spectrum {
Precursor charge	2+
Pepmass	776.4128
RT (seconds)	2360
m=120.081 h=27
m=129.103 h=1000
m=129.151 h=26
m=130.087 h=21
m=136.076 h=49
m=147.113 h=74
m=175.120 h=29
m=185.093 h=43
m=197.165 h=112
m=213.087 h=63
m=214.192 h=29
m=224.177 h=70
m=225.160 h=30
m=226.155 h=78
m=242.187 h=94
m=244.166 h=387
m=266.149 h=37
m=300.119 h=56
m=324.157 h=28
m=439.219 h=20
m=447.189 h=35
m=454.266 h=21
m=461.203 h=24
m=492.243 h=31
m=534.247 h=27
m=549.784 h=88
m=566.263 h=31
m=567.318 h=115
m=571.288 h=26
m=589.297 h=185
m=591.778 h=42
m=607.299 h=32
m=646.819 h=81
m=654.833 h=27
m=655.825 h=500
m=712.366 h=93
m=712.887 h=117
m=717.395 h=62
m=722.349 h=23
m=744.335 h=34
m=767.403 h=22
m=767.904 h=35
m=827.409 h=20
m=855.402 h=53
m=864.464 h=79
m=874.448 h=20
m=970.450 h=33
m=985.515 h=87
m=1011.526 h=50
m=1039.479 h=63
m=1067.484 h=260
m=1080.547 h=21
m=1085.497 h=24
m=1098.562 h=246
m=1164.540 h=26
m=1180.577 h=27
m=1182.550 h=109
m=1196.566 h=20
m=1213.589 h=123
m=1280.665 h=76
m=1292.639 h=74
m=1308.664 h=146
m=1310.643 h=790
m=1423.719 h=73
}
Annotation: y1 +K = 147.11, y2 +P = 244.17, y4 +PE(na) = 492.24, y5 +P = 589.30, y6 +K = 717.40, y7 +F = 864.46, y8 +F = 1011.53, y9 +S = 1098.56, y9(2+) = 549.78, y10 +D = 1213.59, y10(2+) = 607.30, y11 +P = 1310.64, y11(2+) = 655.83, y12 +L = 1423.72, y12(2+) = 712.37, b2 +KL = 242.19, b4 +PD = 454.27, b11 = 1308.66, b11(2+) = 654.83, y1-H2O = 129.10, y1-NH3 = 130.09, y2-H2O = 226.16, y5-H2O = 571.29, y9-H2O = 1080.55, y10-NH3 = 1196.57, y11-H2O = 1292.64, y11-H2O(2+) = 646.82, b2-H2O = 224.18, b2-NH3 = 225.16, a2 = 214.19, a11 = 1280.67, parent-H2O(2+) = 767.40, parent-NH3(2+) = 767.90, internal PD-CO = 185.09, internal PD = 213.09, internal PDS = 300.12, internal PDSF = 447.19, internal PDSFFK = 722.35, F immonium = 120.08
Best match: KLPDSFFKPPEPK with a sodium ion in place of a proton (+21.982 Da); the site is not settled
Conf.: fairly high, 90%
Protein match: Transcriptional coactivator YAP1 (YAP1, P46937) | Protein positions: 90-102 | Species: Homo sapiens | Measured neutral mass: 1550.811 Da

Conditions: Origin (species): Homo sapiens. Sample conditions: strain: HEK293T; material: cells; genotype: Flag-YAP with HA-TAK1 overexpression; extract: anti-Flag immunoprecipitate (YAP). The peptides come from proteins digested with trypsin. Spectra from LTQ Orbitrap Elite, fragmentation method HCD.